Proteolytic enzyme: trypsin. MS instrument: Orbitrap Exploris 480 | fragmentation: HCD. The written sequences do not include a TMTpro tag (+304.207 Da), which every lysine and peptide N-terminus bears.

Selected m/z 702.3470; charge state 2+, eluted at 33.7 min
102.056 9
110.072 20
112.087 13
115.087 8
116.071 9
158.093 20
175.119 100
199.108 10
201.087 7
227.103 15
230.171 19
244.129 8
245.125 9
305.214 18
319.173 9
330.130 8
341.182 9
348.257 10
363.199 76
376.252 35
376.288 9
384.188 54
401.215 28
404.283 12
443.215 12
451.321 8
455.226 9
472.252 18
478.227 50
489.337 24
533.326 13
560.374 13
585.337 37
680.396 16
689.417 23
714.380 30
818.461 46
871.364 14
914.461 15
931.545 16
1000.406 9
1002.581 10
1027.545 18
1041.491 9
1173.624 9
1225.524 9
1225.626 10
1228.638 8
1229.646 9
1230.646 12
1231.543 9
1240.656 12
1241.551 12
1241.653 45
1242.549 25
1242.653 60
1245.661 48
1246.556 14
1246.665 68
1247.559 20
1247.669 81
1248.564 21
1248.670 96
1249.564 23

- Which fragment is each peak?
  175.12 is y1, 363.20 is y3, 478.23 is y4, 158.09 is y1-17, 305.21 is intact tag, 680.40 is b3, 871.36 is y7, 533.33 is b2, 112.09 is immonium R-17, 404.28 is b1, 245.13 is y2-17, 1000.41 is y8, 1041.49 is b6, 102.06 is immonium E, 376.29 is a1

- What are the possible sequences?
  VEFMDDTSR
Chance of being right: 99%
Likely also present: AIAEELAPER [z=2] - 401.22 is y3, 472.25 is y4, 489.34 is b2, 560.37 is b3, 585.34 is y5, 689.42 is b4, 714.38 is y6, 818.46 is b5, 914.46 is y8, 931.55 is b6, 1002.58 is b7, 1027.55 is y9